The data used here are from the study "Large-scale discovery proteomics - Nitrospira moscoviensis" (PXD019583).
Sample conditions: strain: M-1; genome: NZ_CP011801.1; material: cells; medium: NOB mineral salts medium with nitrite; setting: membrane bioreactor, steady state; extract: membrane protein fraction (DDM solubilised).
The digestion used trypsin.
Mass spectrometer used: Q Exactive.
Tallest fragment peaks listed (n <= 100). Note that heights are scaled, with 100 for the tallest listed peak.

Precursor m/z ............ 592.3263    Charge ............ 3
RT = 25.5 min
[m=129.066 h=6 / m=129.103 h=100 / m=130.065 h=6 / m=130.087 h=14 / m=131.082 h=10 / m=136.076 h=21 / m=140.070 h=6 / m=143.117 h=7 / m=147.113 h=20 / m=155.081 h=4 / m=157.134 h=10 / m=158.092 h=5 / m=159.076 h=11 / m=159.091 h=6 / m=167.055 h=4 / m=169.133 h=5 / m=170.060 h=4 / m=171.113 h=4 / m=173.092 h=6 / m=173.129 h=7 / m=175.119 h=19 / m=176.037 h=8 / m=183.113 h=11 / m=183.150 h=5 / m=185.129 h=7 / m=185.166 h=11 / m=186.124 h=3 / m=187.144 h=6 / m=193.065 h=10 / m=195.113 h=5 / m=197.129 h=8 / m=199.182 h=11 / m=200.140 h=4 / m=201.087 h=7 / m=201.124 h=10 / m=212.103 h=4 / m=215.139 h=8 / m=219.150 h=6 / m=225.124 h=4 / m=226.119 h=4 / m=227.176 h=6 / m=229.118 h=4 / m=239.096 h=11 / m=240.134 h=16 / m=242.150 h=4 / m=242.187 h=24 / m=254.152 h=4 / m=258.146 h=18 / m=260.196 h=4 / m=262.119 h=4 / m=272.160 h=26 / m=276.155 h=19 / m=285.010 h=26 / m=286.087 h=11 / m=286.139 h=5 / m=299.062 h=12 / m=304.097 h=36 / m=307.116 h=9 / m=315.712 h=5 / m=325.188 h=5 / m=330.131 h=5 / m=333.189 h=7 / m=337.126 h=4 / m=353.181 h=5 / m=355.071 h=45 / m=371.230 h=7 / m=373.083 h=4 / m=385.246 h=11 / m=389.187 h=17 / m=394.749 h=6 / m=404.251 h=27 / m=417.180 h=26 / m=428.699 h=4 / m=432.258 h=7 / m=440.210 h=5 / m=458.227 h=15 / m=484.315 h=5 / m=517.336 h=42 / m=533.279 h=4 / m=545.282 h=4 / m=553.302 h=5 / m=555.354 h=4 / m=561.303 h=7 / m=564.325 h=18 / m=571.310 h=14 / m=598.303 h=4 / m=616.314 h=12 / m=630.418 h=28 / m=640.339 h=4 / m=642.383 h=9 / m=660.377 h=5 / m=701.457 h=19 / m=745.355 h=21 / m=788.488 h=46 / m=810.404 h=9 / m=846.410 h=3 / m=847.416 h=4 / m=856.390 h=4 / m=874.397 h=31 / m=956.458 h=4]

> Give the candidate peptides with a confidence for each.
(fo)-M(ox)QIKAEEISAIIKEK (fairly high)

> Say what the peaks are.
{"y1": 147.113, "y2": 276.155, "y3": 404.251, "y4": 517.336, "y5": 630.418, "y5++": 315.712, "y6": 701.457, "y7": 788.488, "y7++": 394.749, "b1": 176.037, "b2": 304.097, "b3": 417.180, "b4": 545.282, "b5": 616.314, "b6": 745.355, "b7": 874.397, "y1-H2O": 129.103, "y1-NH3": 130.087, "y2-H2O": 258.146, "b2-H2O": 286.087, "b3-CH4SO": 353.181, "b5-H2O": 598.303, "b7-CH4SO": 810.404, "b7-H2O": 856.390, "b7-H2O++": 428.699, "a3": 389.187, "internal ISA-H2O": 254.152, "internal ISA": 272.160, "internal AEE": 330.131, "internal IKE": 371.230, "internal ISAI": 385.246, "internal KAEE": 458.227, "internal IIKE": 484.315}